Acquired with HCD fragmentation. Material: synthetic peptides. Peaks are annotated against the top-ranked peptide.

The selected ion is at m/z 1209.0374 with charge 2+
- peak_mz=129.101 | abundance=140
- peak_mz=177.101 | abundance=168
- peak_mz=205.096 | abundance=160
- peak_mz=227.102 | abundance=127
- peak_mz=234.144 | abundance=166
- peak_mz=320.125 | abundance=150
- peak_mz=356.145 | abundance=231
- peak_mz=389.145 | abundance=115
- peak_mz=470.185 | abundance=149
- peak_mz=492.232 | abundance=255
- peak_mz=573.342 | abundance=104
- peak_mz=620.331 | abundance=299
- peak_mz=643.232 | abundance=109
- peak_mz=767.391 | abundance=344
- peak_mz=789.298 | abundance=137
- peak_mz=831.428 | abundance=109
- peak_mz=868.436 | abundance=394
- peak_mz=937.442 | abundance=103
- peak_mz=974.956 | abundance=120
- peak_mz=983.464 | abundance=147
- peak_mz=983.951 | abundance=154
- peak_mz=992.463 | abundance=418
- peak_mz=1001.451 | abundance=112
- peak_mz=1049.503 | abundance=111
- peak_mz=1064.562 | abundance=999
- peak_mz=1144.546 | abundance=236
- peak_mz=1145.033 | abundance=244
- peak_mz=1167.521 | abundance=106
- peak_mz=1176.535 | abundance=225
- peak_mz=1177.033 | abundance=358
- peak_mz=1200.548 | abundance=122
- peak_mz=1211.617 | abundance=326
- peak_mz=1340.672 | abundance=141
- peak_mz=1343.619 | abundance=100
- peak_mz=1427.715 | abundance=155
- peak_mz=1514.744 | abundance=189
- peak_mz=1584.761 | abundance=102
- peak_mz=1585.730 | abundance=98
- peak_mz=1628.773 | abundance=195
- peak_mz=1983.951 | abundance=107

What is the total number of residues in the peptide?
The peptide is 21 residues long.

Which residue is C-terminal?
Lysine, K.

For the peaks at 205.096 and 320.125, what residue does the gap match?
Spacing 115.029 -> aspartate (D), residue mass 115.027.

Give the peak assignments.
234.144 is y2 +SK, 492.232 is y4 +EE, 620.331 is y5 +K, 767.391 is y6 +F, 868.436 is y7 +T, 1064.562 is y9 +PV, 1211.617 is y10 +F, 1340.672 is y11 +E, 1427.715 is y12 +S, 1514.744 is y13 +S, 1628.773 is y14 +N, 1983.951 is y17 +PEE, 992.463 is y17++, 1049.503 is y18++ +N, 205.096 is b2 +GF, 320.125 is b3 +D, 789.298 is b7, 129.101 is y1-H2O, 983.464 is y17-H2O++, 983.951 is y17-NH3++, 643.232 is b6-NH3, 177.101 is a2, 1200.548 is precursor-NH3++, 227.102 is int(PE), 356.145 is int(PEE), 470.185 is int(NPEE), 573.342 is int(PVTFK)

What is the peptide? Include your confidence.
- GFDNPEENSSEFPVTFKEESK [99%]